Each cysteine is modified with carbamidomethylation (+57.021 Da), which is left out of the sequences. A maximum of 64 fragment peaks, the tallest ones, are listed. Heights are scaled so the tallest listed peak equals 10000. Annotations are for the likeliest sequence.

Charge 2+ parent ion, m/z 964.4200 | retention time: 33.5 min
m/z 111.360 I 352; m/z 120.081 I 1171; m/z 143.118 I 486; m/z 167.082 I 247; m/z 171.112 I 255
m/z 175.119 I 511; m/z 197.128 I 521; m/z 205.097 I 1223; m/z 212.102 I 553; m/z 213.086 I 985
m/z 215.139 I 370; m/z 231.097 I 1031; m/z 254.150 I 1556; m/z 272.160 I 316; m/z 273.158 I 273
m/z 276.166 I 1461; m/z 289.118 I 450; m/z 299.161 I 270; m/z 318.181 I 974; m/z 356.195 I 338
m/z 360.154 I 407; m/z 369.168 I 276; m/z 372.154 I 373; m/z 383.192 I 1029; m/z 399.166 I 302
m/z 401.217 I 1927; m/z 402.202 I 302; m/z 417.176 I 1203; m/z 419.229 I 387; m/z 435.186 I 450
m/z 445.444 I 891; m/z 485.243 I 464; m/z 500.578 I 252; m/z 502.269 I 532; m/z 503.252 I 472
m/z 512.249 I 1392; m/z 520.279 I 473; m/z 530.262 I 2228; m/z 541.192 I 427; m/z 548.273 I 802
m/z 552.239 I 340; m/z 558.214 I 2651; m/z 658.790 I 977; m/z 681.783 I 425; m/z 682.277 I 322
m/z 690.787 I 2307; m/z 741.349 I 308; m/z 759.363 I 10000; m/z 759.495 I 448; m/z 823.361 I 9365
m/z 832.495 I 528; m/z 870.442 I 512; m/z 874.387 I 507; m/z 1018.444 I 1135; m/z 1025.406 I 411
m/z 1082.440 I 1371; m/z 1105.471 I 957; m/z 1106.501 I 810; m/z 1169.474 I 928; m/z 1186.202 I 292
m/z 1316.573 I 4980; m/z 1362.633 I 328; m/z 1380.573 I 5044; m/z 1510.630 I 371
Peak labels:
175.119  y1
276.166  y2
552.239  y4
823.361  y7
1082.440  y10
1169.474  y11
1380.573  y13
690.787  y13²⁺
205.097  b2
318.181  b3
419.229  b4
548.273  b5
759.363  b7
1105.471  b11
874.387  y8-CH4SO
1018.444  y10-CH4SO
1316.573  y13-CH4SO
658.790  y13-CH4SO²⁺
681.783  y13-H2O²⁺
682.277  y13-NH3²⁺
401.217  b4-H2O
530.262  b5-H2O
741.349  b7-H2O
520.279  a5
143.118  int. GL-CO
171.112  int. GL
197.128  int. LT-H2O
212.102  int. PN
213.086  int. DP
215.139  int. LT
231.097  int. TE
254.150  int. GLT-H2O
272.160  int. GLT
558.214  int. PNSGSD
120.081  immonium F
Ranking: {"FGLTEPNSGSDPSSM(+15.99)ETR": "confident, 99%"}
PTMs: oxidation on M15; Elemental formula: C78H122N22O33S; Precursor error: -0.6 ppm; Explained intensity: 80%; Bond coverage: 10 of 17; Organism: Homo sapiens; Order not shown by the fragments: F1-G2, P6-N7, G9-D11, P12-S14, M15-E16

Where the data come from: Sampled organism(s): Homo sapiens. Fragmentation technique: HCD.